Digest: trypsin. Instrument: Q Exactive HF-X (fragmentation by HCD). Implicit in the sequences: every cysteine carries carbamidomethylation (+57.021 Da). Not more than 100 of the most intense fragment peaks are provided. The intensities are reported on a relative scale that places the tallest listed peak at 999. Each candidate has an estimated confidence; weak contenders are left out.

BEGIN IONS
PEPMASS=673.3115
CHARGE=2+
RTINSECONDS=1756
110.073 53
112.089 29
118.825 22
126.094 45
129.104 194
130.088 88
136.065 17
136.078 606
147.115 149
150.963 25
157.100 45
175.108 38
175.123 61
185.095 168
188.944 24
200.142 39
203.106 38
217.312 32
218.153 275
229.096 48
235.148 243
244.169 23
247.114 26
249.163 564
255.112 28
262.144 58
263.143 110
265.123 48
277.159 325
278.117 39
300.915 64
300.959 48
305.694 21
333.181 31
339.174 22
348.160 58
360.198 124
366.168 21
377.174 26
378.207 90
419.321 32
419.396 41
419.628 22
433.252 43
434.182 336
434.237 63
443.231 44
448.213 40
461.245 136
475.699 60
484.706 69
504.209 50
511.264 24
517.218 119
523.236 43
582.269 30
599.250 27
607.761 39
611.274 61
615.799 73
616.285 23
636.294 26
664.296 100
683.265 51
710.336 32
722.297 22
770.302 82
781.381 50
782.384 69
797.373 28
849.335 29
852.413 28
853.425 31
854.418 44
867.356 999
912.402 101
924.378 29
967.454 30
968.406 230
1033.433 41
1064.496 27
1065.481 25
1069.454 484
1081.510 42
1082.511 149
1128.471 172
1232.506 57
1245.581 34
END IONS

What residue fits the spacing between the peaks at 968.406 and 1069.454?
A gap of 101.048 fits threonine (T), residue mass 101.048.

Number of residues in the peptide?
Residue count: 11.

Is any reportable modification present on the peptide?
No, there is none to report.

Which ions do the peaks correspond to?
175.123 y1 +R, 523.236 y4 +TSC, 683.265 y5 +C, 770.302 y6 +S, 867.356 y7 +P, 434.182 y7 2+, 968.406 y8 +T, 484.706 y8 2+, 1069.454 y9 +T, 277.159 b2 +IY, 378.207 b3 +T, 475.699 y8-H2O 2+, 607.761 y10-H2O 2+, 360.198 b3-H2O, 461.245 b4-H2O, 249.163 a2, 664.296 precursor-H2O 2+, 157.100 PS-CO internal, 175.108 TT-CO internal, 185.095 PS internal, 203.106 TT internal, 265.123 YT internal, 348.160 YTT-H2O internal, 366.168 YTT internal, 112.089 imm. R-NH3, 136.078 imm. Y

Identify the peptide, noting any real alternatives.
IYTTPSCTSCR
Assignment confidence: confident, 99%

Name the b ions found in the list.
b2 and b3.

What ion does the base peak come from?
The identity of the m/z 867.356 peak is y7: the last 7 residues (PSCTSCR), charge 1+.

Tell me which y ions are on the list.
y1, y4, y5, y6, y7, y8 and y9.